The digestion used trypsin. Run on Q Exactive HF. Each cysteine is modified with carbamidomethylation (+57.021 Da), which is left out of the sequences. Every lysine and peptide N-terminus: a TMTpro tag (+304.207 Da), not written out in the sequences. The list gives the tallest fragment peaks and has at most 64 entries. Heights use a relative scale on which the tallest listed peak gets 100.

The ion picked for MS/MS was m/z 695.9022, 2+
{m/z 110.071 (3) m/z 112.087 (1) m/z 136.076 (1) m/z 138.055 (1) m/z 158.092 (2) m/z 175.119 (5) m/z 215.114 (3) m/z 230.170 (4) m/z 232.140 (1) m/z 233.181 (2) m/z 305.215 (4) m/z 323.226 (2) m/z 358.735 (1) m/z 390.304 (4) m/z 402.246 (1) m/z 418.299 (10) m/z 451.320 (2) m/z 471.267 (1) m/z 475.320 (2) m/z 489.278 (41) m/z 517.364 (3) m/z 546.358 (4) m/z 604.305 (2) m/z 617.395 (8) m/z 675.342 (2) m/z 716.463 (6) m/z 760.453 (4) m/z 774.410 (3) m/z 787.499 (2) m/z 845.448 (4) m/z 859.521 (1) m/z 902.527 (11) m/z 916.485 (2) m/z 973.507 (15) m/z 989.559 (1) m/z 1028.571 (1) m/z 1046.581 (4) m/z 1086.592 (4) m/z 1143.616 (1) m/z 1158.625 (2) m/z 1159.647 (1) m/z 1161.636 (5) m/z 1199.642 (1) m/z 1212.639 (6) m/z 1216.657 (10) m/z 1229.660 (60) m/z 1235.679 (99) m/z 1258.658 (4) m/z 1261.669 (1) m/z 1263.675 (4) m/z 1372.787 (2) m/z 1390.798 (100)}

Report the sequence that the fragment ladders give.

Precursor record: m/z 695.9022 | charge 2+ | neutral mass 1389.790 Da.

y fragments, read from the C-terminus, starting with one water and one proton (19.018):
y1 175.119: +156.101 = R
y2 232.140: +57.021 = G
y4 402.246: +170.106 = a gap (could be A + V, or G + L/I, in either order)
y5 489.278: +87.032 = S
y6 604.305: +115.027 = D
y7 675.342: +71.037 = A
y8 774.410: +99.068 = V
y9 845.448: +71.038 = A
y10 916.485: +71.037 = A
y11 973.507: +57.022 = G
Whole peptide (MH+) minus the last y ion: 417.29 = L/I with the terminal +304.21

Series: b; read from: N-terminus; start: a proton (1.007):
b1 418.299: +417.292 = L/I with the terminal +304.21
b2 475.320: +57.021 = G
b3 546.358: +71.038 = A
b4 617.395: +71.037 = A
b5 716.463: +99.068 = V
b6 787.499: +71.036 = A
b7 902.527: +115.028 = D
b8 989.559: +87.032 = S
b9 1046.581: +57.022 = G
Subtracting water and the last b ion from MH+: 326.21 = an open gap

From b 1046.581, y 232.140 and the neutral mass: 113.08 = L/I

We match the spectrum to LGAAVADSGIGR, calculated mass 1389.790 Da. Telling L from I takes more than these masses.

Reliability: high
Annotation: {"112.087": "imm(R-17)", "158.092": "y(1)-17", "175.119": "y(1)", "215.114": "y(2)-17", "232.140": "y(2)", "305.215": "whole tag", "390.304": "a(1)", "402.246": "y(4)", "418.299": "b(1)", "471.267": "y(5)-18", "475.320": "b(2)", "489.278": "y(5)", "546.358": "b(3)", "604.305": "y(6)", "617.395": "b(4)", "675.342": "y(7)", "716.463": "b(5)", "774.410": "y(8)", "787.499": "b(6)", "845.448": "y(9)", "902.527": "b(7)", "916.485": "y(10)", "973.507": "y(11)", "989.559": "b(8)", "1028.571": "b(9)-18", "1046.581": "b(9)", "1390.798": "prec"}